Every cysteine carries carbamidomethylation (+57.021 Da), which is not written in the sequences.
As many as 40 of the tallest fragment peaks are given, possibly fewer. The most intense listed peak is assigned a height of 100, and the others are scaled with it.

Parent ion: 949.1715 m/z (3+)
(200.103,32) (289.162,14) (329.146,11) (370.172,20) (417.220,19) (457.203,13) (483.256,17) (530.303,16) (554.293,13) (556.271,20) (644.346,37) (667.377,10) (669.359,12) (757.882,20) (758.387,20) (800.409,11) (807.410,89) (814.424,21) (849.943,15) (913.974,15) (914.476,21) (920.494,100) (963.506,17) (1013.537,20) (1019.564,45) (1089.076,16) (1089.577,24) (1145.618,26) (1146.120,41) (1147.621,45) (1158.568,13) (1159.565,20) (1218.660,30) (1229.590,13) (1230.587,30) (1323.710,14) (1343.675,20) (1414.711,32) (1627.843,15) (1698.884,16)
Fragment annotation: y(2) +NR (289.162); y(3) +Q (417.220); y(4) +L (530.303); y(5) +N (644.346); y(6) +Y (807.410); y(7) +L (920.494); y(8) +V (1019.564); y(9) +Q (1147.621); y(10) +A (1218.660); y(19)++ (1089.076); y(20)++ +L (1145.618); y(23)++ +EQV (1323.710); b(2) +AQ (200.103); b(3) +E (329.146); b(4) +Q (457.203); b(5) +V (556.271); b(6) +L (669.359); b(9) +STR (1013.537); b(14)++ (757.882); b(15) +L (1627.843); b(15)++ (814.424); b(16) +A (1698.884); b(16)++ (849.943); b(17)++ +Q (913.974); b(18)++ +V (963.506); b(14)++ M+1 (758.387); b(17)++ M+1 (914.476); y(19)++ M+1 (1089.577); y(20)++ M+1 (1146.120)
Peptide: AQEQVLSTRPFADALAQVLYNLQNR
Match confidence: secure
Molecular formula: C125H201N37O39
Monoisotopic mass: 2844.4882 Da
Bond coverage: 16 of 24
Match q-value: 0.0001
From protein: ATP synthase gamma chain (atpG, P17253)
Protein positions: 35-59
Organism: Synechocystis sp.

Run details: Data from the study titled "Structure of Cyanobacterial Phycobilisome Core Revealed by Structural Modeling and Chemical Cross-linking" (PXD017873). Source species: Synechocystis sp. PCC 6803 substr. GT-S. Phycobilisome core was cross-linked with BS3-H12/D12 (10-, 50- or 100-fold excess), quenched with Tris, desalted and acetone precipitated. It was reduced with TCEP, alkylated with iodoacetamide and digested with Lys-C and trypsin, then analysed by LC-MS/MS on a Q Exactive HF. Sample conditions: treatment: BS3 chemical cross-linking. The digest was prepared with trypsin. MS used: Q Exactive HF.